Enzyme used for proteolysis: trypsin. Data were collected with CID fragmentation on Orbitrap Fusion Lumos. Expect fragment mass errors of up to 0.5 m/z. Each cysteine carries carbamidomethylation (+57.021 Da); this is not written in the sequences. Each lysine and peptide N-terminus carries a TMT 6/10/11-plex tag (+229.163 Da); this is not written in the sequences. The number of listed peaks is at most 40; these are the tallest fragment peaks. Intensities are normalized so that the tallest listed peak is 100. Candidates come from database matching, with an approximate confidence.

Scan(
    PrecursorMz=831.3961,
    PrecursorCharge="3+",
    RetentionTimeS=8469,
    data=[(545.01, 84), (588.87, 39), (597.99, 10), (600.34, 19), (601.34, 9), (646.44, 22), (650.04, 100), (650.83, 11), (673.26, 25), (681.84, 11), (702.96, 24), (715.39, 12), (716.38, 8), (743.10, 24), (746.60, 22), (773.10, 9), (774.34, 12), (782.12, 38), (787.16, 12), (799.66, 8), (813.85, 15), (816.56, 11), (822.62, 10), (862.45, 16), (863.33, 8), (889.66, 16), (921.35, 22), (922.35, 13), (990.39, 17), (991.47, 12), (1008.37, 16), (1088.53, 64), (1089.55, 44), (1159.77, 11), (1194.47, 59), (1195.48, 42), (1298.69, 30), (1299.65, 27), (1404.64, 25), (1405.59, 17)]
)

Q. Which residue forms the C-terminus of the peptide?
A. Arginine, R.

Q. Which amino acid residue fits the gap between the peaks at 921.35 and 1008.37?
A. Gap of 87.02 observed, consistent with residue mass 87.03 for serine (S).

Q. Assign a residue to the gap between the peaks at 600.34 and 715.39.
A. Difference 115.05, in line with aspartate (D) (residue mass 115.03).

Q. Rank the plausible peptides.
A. DPDCGFSWPLPEFDPSQIR [99%]

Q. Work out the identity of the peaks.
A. 650.04 (y11++); 545.01 (y9++); 1088.53 (y9); 1194.47 (b8); 1089.55 (y9 isotope); 1195.48 (b8 isotope); 1298.69 (y11); 1299.65 (y11 isotope); 1404.64 (b10); 702.96 (b10++); 743.10 (y12++); 646.44 (b9++); 921.35 (b6); 600.34 (y5); 990.39 (b7-H2O); 1405.59 (b10 isotope); 1008.37 (b7); 862.45 (y7); 889.66 (b13++); 922.35 (b6 isotope); 715.39 (y6); 991.47 (y8); 774.34 (b5); 1159.77 (b18++); 597.99 (b8++); 863.33 (y7 isotope)

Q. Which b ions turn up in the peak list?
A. b5, b6, b7, b8, b9, b10, b13 and b18.